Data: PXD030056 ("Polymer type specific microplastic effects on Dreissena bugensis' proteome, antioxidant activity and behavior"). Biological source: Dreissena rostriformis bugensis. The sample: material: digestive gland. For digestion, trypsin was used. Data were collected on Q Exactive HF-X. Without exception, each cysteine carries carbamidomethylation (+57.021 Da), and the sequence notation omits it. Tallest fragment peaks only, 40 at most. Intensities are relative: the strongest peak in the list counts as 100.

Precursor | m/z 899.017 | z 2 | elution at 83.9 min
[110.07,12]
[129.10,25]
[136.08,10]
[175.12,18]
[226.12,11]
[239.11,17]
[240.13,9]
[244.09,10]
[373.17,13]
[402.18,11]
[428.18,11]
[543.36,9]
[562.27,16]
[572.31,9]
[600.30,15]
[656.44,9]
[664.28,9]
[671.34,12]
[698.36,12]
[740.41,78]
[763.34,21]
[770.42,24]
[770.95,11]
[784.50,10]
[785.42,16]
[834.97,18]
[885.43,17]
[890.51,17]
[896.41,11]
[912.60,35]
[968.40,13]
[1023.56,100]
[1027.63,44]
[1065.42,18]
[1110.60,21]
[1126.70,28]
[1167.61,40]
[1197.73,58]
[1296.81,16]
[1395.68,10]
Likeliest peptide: KEDQVAVDKQILAAIR (0.99)
Modified residues: none | Elemental formula: C78H137N23O25 | Calculated monoisotopic mass: 1796.0156 Da | Bond coverage: 11 of 15 | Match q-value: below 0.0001 | Protein: Large ribosomal subunit protein eL6 (DPMN_010615, A0A9D4RZ92) | Measured neutral mass: 1796.019 Da
What each peak is:
[110.07,12] none
[129.10,25] none
[136.08,10] none
[175.12,18] y1
[226.12,11] none
[239.11,17] none
[240.13,9] b2-H2O
[244.09,10] none
[373.17,13] b3
[402.18,11] none
[428.18,11] none
[543.36,9] y5
[562.27,16] none
[572.31,9] a5
[600.30,15] b5
[656.44,9] y6
[664.28,9] none
[671.34,12] b6
[698.36,12] none
[740.41,78] none
[763.34,21] none
[770.42,24] none
[770.95,11] none
[784.50,10] y7
[785.42,16] none
[834.97,18] y15^2+
[885.43,17] b8
[890.51,17] prec-NH3^2+
[896.41,11] none
[912.60,35] y8
[968.40,13] none
[1023.56,100] none
[1027.63,44] y9
[1065.42,18] none
[1110.60,21] none
[1126.70,28] y10
[1167.61,40] none
[1197.73,58] y11
[1296.81,16] y12
[1395.68,10] none